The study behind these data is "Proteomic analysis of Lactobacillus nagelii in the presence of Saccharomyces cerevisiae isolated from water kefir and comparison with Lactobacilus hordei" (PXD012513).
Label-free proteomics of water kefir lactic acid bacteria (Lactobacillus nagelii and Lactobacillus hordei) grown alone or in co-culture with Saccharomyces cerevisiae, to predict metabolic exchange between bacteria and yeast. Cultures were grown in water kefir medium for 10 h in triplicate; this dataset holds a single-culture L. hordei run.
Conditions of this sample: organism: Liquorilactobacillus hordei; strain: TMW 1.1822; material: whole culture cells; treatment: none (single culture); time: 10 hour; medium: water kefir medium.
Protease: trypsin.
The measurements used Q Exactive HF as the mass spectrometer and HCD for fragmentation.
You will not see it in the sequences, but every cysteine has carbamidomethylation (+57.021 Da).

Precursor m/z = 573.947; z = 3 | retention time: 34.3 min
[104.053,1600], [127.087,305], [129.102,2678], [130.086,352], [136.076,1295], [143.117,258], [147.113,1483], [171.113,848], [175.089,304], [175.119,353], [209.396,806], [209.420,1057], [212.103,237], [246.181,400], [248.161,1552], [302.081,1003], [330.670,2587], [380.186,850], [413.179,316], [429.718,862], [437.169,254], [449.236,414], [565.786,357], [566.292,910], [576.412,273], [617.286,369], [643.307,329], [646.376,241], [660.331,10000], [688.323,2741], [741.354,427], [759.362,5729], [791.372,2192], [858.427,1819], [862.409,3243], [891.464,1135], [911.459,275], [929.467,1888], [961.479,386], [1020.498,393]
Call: KSDGTAGAAVAMPNNSTK
Conf.: 99%
PTMs: none
Theoretical neutral mass: 1718.8257 Da
Matched intensity: 83%
Bond coverage: 9 of 17
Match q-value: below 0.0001
Source protein: Amino acid ABC transporter substrate-binding protein (BSQ50_11600, A0A3Q8CHY2)
Taxon: Liquorilactobacillus nagelii
Precursor neutral mass: 1718.819 Da
Assignments: {"104.053": "immonium M", "129.102": "y1-H2O", "130.086": "y1-NH3", "143.117": "int AV-CO", "147.113": "y1", "171.113": "int AV", "212.103": "int PN", "248.161": "y2", "330.670": "y6²⁺", "380.186": "b9²⁺", "413.179": "int PNNS", "429.718": "b10²⁺", "449.236": "y4", "617.286": "b7", "643.307": "y6-NH3", "660.331": "y6", "688.323": "b8", "741.354": "b9-H2O", "759.362": "b9", "791.372": "y7", "858.427": "b10", "862.409": "y8", "911.459": "b11-H2O", "929.467": "b11", "961.479": "y9"}